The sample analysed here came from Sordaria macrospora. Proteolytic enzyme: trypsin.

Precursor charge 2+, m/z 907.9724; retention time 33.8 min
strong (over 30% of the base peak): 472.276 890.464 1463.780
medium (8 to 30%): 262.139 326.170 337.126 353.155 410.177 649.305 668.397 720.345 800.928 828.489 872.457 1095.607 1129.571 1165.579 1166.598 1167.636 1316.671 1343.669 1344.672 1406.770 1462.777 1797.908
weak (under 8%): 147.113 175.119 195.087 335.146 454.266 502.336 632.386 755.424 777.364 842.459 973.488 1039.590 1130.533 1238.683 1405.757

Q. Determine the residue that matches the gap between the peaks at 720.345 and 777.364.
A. Difference 57.019, in line with glycine (G) (residue mass 57.021).

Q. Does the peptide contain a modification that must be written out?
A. No, none.

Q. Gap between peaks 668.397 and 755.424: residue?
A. With a residue mass of 87.032, serine (S) matches the gap of 87.027.

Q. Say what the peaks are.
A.
y1 +K	147.113
y2 +D	262.139
y4 +PL	472.276
y6 +PV	668.397
y7 +S	755.424
y8 +S	842.459
y11 +GPV	1095.607
y15	1405.757
y16 +G	1462.777
b3 +TNH	353.155
b4 +G	410.177
b7 +PAA	649.305
b8 +A	720.345
b9 +G	777.364
b11 +PV	973.488
b15	1343.669
y4-H2O	454.266
b3-H2O	335.146
b13-NH3	1130.533
internal HG	195.087
internal PLD	326.170
b15 13C	1344.672

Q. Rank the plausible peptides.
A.
1. TNHGPAAAGPVSSPVPLDK (0.99)

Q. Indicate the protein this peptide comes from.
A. Epoxide hydrolase N-terminal domain-containing protein (SMACR_06535, A0A8S8ZZL2), residues 551 to 569.

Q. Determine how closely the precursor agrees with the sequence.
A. The calculated value is m/z 907.9734, and the resulting error is -1.1 ppm.

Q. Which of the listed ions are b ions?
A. b3, b4, b7, b8, b9, b11 and b15.

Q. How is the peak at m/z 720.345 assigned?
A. m/z 720.345 is assigned as b8, that is, the first 8 residues (TNHGPAAA), charge 1+.